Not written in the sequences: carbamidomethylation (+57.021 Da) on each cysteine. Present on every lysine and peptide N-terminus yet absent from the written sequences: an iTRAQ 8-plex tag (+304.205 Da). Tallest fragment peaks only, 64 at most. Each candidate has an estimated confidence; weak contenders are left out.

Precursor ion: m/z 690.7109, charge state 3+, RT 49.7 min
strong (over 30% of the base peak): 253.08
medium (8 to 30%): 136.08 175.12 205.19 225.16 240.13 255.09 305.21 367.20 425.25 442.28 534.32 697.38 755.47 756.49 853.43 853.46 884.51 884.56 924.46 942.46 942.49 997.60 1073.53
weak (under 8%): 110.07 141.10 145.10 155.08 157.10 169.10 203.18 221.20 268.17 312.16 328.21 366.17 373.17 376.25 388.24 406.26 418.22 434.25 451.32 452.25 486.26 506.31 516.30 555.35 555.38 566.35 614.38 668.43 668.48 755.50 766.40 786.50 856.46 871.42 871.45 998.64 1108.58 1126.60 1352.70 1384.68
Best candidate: TQYSSAMLESLLPGIR
How sure: confident
Mods: only the fixed ones; Theoretical neutral mass: 2069.1134 Da; Error: -1.2 ppm; Explained intensity: 39%; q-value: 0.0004
What each peak is:
- 534.32: b2
- 442.28: y4
- 425.25: y4-NH3
- 175.12: y1
- 136.08: immonium Y
- 884.51: y8
- 942.49: b6
- 1073.53: b7
- 697.38: b3
- 997.60: y9
- 853.43: b5-H2O
- 755.47: y7
- 924.46: b6-H2O
- 305.21: tag ion
- 555.35: y5
- 406.26: b1
- 766.40: b4-H2O
- 1384.68: b10-H2O
- 506.31: a2
- 434.25: y8-NH3++
- 871.45: b5
- 516.30: b2-H2O

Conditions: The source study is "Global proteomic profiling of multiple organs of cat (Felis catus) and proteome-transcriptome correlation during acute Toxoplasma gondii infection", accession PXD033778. Species sampled: Felis catus. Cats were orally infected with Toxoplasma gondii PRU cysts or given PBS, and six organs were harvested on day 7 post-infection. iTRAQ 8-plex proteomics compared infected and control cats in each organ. Conditions of this sample: time: 7 days post-infection. The proteins had been digested by trypsin. Recorded on TripleTOF 5600.